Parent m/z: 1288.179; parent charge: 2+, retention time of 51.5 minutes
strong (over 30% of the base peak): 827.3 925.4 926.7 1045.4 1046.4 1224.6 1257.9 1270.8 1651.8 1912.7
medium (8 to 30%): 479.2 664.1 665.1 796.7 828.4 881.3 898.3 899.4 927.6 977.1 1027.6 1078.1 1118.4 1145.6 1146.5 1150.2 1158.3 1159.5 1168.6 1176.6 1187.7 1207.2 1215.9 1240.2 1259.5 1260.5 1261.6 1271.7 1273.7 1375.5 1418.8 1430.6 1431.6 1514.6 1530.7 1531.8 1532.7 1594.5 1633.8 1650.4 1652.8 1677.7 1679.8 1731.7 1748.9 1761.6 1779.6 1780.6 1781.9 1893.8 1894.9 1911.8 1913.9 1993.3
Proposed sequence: KIVKDVLEGYNGTIFAYGQTSSGK
Certainty: 0.99
Mods: none
Chemical formula: C116H183N29O37
Calculated mass: 2574.3330 Da
Bonds covered: 10 of 23
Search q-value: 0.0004
From protein: Kinesin-1 heavy chain (KIF5B, P33176)
Residues: 68-91
Species: Homo sapiens
Observed mass: 2574.343 Da
Order taken from the database: I2-V3, K4-L7, G9-Y10, N11-I14, G18-Q19, T20-K24
Peak assignments:
mz,ion
479.2,y(5)
664.1,y(7)
827.3,y(8)
828.4,y(8)+i
881.3,y(9)-NH3 or y(17)-H2O^2
898.3,y(9)
925.4,b(8)
1045.4,y(10)
1118.4,y(21)^2
1145.6,b(10)
1224.6,y(23)^2
1259.5,y(12) or b(11)
1430.6,y(14)
1431.6,y(14)+i
1530.7,b(14)
1531.8,b(14)+i
1677.7,b(15)
1731.7,b(16)-NH3
1748.9,b(16)
1779.6,y(17)
1780.6,y(17)+i
1911.8,b(17)

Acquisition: The sample is from Homo sapiens. The sample: material: cultured cells; health: colorectal cancer; mixed cell lines: SW480 (non-metastatic) and SW620 (metastatic). Digestion of the proteins employed trypsin. Instrument = LTQ Orbitrap Velos. The fragment scans are low resolution (about ±0.5 m/z).